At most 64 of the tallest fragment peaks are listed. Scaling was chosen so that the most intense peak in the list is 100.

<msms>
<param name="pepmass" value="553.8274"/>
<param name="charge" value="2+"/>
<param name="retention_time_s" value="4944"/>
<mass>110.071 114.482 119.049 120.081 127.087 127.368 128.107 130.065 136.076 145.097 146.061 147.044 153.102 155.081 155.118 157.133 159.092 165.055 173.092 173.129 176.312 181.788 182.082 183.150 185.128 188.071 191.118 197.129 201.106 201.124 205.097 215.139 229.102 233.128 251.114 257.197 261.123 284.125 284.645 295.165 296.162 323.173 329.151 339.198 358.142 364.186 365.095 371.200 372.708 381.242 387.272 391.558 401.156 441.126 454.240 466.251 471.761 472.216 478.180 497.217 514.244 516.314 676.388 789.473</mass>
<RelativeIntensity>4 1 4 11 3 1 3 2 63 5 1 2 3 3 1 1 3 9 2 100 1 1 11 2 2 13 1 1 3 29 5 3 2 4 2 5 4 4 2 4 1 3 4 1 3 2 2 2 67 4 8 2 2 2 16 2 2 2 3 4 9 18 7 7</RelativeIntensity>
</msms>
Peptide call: ATHRIPIIW (90%)
Molecular formula: C53H83N15O11 | Bonds covered: 5 of 8 | Source protein: Phosphatidylinositol 4-phosphate 3-kinase C2 domain-containing subunit beta (PIK3C2B, O00750) | Protein positions: 637-645 | Observed mass: 1105.640 Da | Residues whose order the peaks leave open: A1-T2, H3-R4, I5-P6
Matched peaks: 110.071 Imm-H, 145.097 a2, 155.081 b2-18, 159.092 Imm-W, 173.092 b2, 205.097 y1, 466.251 b4, 676.388 b6, 789.473 b7

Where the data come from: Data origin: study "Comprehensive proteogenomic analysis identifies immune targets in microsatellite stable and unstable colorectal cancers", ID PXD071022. Sample: Homo sapiens. Conditions of this sample: material: primary tumor tissue (colon); clinical group: colorectal adenocarcinoma; extract: HLA class I peptides (W6/32 immunoprecipitation). Keep in mind that nobody digested this sample with a protease before measuring it. Recorded on Orbitrap Ascend.